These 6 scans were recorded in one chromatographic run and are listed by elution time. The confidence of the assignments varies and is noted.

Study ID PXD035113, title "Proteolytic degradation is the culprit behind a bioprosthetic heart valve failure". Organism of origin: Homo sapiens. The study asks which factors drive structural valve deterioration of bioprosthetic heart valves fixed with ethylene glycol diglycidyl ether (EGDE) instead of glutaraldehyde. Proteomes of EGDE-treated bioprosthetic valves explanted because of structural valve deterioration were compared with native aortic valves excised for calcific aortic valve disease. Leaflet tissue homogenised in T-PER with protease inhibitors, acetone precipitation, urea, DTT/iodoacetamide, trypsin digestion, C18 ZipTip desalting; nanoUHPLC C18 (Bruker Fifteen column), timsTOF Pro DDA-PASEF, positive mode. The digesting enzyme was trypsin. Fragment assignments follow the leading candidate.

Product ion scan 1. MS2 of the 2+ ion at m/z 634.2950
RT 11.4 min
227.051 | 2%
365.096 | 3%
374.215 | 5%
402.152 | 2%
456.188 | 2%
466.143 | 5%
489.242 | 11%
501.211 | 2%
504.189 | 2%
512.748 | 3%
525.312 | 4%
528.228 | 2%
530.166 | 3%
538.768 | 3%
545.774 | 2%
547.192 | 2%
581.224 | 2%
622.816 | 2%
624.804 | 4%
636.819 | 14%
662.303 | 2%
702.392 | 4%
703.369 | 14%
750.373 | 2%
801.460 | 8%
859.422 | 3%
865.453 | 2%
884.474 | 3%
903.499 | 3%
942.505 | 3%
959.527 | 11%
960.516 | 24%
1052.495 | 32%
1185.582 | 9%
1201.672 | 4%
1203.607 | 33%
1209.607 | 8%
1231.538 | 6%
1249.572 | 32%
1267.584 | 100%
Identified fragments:
374.215	y3
489.242	y4
703.369	y6
903.499	y8
960.516	y9
365.096	b3
466.143	b4
942.505	y9-H2O
501.211	b5-CH4SO
1267.584	parent
What it could be:
  C(+57.02)M(+15.99)GTVTLN(+0.98)QAR [98%]
Elemental formula: C49H86N16O19S2 | Source protein: Cathelicidin antimicrobial peptide (CAMP, P49913)

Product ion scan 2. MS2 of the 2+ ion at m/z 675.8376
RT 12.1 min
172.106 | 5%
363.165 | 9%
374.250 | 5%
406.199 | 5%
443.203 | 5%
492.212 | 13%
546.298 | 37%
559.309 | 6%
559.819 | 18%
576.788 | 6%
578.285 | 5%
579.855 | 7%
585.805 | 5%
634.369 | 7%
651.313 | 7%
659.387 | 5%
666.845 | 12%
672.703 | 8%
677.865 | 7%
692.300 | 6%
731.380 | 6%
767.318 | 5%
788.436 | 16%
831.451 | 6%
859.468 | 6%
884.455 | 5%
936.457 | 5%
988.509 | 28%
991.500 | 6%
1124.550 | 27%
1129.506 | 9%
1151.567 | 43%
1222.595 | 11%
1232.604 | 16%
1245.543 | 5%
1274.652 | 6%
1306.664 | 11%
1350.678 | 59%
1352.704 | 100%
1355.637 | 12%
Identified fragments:
374.250	y3
546.298	y5
659.387	y6
788.436	y7
859.468	y8
988.509	y9
1151.567	y10
1222.595	y11
363.165	b3
492.212	b4
692.300	b6
172.106	a2
1350.678	parent
What it could be:
  (+57.02)-AAYEAELGDARK [85%]
  none of these [15%]
Elemental formula: C57H91N17O21 | Source protein: Prelamin-A/C (LMNA, P02545)

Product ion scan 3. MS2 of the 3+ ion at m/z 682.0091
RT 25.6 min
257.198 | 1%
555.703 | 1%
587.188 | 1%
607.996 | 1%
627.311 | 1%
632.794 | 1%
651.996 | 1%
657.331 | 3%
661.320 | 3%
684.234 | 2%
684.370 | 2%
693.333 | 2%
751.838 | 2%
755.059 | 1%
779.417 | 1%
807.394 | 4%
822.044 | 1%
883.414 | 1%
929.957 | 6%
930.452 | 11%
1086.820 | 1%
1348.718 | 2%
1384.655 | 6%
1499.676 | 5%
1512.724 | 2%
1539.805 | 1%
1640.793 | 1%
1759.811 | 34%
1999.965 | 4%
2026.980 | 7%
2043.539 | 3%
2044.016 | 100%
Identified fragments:
1384.655	y10
1499.676	y11
1759.811	y13
929.957	y14²⁺
257.198	a2
2044.016	parent
930.452	y14²⁺+i
What it could be:
  (+57.02)-KVFLDC(+57.02)C(+57.02)NYITELRR [30%]
  K(+57.02)VFLDC(+57.02)C(+57.02)NYITELRR [10%]
  none of these [60%]
Positional isomers that this scan does not fully resolve.

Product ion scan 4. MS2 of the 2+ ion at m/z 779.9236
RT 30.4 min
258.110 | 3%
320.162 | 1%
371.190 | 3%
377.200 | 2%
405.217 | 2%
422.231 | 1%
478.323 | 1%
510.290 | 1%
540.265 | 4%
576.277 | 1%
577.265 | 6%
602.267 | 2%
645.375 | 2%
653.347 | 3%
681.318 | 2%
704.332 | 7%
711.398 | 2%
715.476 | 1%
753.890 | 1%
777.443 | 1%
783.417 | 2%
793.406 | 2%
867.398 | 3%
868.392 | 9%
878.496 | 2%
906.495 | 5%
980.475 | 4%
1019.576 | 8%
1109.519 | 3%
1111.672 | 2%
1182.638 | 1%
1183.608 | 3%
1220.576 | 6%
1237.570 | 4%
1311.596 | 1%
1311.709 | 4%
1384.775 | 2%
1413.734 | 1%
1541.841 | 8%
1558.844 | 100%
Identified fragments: none made
What it could be: no confident match

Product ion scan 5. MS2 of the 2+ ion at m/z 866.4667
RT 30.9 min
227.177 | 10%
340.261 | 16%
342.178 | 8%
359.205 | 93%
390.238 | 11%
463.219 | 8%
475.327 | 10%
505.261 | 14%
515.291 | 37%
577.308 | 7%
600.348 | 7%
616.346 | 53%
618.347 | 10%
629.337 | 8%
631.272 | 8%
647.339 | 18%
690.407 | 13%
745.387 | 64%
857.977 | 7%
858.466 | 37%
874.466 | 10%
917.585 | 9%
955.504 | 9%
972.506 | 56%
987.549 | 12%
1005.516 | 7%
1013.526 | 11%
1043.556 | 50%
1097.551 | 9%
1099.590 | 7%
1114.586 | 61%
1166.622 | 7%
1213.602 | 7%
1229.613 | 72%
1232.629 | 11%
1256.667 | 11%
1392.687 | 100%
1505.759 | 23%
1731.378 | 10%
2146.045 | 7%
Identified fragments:
1043.556	y10
1114.586	y11
1229.613	y12
1392.687	y13
1505.759	y14
227.177	b2
340.261	b3
618.347	b5
1097.551	y11-NH3
600.348	b5-H2O
390.238	LIY internal
463.219	IYDA internal
505.261	LIYD internal
What it could be:
  LLIYDASNR(+0.98)ATGIPAR [30%]
  none of these [70%]

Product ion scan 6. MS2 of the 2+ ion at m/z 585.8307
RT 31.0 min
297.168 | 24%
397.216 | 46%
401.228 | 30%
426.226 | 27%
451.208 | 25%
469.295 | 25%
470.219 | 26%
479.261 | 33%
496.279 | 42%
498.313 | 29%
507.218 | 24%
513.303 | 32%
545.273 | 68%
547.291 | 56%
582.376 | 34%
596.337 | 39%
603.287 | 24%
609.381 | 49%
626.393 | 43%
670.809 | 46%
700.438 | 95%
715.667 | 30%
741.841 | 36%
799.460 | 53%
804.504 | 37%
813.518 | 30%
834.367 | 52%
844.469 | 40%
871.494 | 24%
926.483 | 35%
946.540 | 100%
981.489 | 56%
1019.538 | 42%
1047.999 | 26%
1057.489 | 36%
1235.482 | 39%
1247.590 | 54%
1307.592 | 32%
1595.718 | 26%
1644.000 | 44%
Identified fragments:
545.273	y5
626.393	b6
926.483	y9-H2O
804.504	b8-H2O
What it could be:
  ILLQGTPVAQM [45%]
  none of these [55%]